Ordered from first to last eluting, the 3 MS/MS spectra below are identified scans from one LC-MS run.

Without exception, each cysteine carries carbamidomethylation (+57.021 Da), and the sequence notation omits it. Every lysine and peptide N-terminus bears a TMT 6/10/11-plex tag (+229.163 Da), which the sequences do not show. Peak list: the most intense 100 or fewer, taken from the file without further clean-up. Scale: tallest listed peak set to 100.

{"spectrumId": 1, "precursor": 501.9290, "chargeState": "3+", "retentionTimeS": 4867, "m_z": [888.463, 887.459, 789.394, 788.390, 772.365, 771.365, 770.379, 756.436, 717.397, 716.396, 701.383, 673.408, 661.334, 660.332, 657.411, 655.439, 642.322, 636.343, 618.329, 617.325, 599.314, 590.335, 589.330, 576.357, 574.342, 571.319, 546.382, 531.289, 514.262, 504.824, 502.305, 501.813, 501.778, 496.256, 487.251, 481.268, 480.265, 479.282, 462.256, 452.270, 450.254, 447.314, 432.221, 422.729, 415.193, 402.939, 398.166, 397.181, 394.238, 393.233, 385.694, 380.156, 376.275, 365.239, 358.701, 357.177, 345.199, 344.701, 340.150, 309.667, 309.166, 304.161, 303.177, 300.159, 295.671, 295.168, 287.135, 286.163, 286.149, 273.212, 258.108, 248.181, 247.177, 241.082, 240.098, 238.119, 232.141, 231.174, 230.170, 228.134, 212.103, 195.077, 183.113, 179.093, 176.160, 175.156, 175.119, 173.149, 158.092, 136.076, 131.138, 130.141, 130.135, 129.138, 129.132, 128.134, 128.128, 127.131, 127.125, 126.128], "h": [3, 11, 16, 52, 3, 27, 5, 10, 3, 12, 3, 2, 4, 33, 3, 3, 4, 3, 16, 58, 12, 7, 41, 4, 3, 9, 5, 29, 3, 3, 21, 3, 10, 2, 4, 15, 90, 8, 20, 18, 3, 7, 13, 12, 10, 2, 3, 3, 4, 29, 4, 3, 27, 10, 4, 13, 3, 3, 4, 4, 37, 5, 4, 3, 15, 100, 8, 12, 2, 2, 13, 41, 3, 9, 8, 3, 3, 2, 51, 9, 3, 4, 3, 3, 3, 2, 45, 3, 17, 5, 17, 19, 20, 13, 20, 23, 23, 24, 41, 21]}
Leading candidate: YSHVQEVQER 99%
Identified fragments:
175.119 y1
304.161 y2
432.221 y3
531.289 y4
660.332 y5
788.390 y6
887.459 y7
393.233 b1
480.265 b2
617.325 b3
309.166 b3(2+)
716.396 b4
358.701 b4(2+)
422.729 b5(2+)
487.251 b6(2+)
158.092 y1-17
286.149 y2-18
287.135 y2-17
415.193 y3-17
514.262 y4-17
642.322 y5-18
770.379 y6-18
771.365 y6-17
385.694 y6-18(2+)
462.256 b2-18
599.314 b3-18
300.159 b3-18(2+)
365.239 a1
452.270 a2
589.330 a3
496.256 precursor-17(3+)
228.134 int. VQ
240.098 int. QE-18
258.108 int. QE
357.177 int. VQE
136.076 immonium Y
230.170 intact tag
126.128 reporter
127.125 reporter
127.131 reporter
128.128 reporter
128.134 reporter
129.132 reporter
129.138 reporter
130.135 reporter
130.141 reporter
131.138 reporter
231.174 intact tag 13C
309.667 b3(2+) 13C
394.238 b1 13C
481.268 b2 13C
590.335 a3 13C
618.329 b3 13C
661.334 y5 13C
717.397 b4 13C
772.365 y6-17 13C
789.394 y6 13C
888.463 y7 13C

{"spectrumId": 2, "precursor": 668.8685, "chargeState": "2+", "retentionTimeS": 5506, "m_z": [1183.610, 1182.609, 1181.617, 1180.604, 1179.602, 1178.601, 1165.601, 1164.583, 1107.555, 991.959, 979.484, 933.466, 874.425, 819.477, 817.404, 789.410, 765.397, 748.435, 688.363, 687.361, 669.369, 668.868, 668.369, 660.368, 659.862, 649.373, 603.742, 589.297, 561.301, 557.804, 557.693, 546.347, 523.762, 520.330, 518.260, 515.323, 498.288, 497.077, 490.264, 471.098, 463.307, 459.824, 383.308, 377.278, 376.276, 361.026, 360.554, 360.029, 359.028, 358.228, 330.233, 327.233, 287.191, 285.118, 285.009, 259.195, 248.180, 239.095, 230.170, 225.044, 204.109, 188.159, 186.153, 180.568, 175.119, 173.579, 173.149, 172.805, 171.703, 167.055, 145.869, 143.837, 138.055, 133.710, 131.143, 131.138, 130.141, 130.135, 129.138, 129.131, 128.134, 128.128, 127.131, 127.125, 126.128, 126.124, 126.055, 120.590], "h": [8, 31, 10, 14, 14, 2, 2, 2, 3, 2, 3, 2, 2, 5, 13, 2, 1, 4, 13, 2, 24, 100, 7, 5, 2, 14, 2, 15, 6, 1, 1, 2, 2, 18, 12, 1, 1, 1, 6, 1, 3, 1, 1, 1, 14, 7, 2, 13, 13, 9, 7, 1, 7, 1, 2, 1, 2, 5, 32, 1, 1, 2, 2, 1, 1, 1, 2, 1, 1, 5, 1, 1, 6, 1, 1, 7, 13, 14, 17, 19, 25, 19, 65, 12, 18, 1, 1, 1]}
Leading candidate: GACAVEGSK 99%
Identified fragments:
376.276 y1
463.307 y2
520.330 y3
649.373 y4
748.435 y5
819.477 y6
287.191 b1
358.228 b2
518.260 b3
589.297 b4
688.363 b5
817.404 b6
874.425 b7
259.195 a1
330.233 a2
561.301 a4
660.368 a5
789.410 a6
659.862 precursor-18(2+)
668.868 precursor(2+)
230.170 intact tag
126.124 reporter
126.128 reporter
127.125 reporter
127.131 reporter
128.128 reporter
128.134 reporter
129.131 reporter
129.138 reporter
130.135 reporter
130.141 reporter
131.138 reporter
131.143 reporter
377.278 y1 13C
669.369 precursor(2+) 13C

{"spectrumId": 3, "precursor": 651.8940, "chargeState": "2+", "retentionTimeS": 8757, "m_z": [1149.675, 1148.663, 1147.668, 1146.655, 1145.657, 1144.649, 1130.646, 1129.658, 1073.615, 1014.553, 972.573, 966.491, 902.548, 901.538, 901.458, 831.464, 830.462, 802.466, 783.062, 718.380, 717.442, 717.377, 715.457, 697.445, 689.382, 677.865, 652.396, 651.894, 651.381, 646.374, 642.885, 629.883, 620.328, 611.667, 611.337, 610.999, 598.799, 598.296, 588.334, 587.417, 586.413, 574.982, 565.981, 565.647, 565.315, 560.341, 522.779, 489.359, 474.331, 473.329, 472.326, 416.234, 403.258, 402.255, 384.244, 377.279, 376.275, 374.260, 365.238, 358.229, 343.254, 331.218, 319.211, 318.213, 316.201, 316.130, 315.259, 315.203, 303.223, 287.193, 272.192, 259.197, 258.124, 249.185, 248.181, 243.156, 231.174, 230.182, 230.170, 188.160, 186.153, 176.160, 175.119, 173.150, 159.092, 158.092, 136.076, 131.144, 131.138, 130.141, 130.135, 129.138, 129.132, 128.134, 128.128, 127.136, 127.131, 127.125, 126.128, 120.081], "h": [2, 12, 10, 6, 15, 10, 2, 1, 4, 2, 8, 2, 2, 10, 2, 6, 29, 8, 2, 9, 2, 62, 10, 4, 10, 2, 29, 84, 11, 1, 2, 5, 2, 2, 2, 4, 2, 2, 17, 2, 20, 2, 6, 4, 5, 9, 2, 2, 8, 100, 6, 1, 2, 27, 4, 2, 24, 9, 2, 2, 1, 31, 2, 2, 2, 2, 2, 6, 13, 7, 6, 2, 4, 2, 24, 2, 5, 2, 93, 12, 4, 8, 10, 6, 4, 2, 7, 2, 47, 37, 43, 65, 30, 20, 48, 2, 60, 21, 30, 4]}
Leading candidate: TAWELPK 99%
Identified fragments:
376.275 y1
473.329 y2
586.413 y3
715.457 y4
358.229 y4(2+)
901.538 y5
972.573 y6
331.218 b1
402.255 b2
588.334 b3
717.377 b4
830.462 b5
697.445 y4-18
384.244 b2-18
303.223 a1
374.260 a2
560.341 a3
689.382 a4
802.466 a5
642.885 precursor-18(2+)
651.894 precursor(2+)
258.124 int. AW
316.130 int. WE
159.092 immonium W
230.170 intact tag
126.128 reporter
127.125 reporter
127.131 reporter
127.136 reporter
128.128 reporter
128.134 reporter
129.132 reporter
129.138 reporter
130.135 reporter
130.141 reporter
131.138 reporter
131.144 reporter
231.174 intact tag 13C
377.279 y1 13C
403.258 b2 13C
474.331 y2 13C
587.417 y3 13C
652.396 precursor(2+) 13C
718.380 b4 13C
831.464 b5 13C
902.548 y5 13C

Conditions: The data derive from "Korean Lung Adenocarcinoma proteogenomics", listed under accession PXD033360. The biological material was derived from Homo sapiens. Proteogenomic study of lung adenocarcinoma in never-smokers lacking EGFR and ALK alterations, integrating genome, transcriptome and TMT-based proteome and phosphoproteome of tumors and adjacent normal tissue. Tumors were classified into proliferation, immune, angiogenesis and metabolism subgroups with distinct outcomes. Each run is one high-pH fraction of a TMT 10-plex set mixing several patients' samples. Sample conditions: material: lung tissue; clinical group: never-smoker lung adenocarcinoma without EGFR or ALK alteration; extract: tryptic peptides, high-pH reversed-phase fraction, global proteome; fraction: 10. Enzyme used for proteolysis: trypsin. MS/MS on Q Exactive, fragmentation by HCD.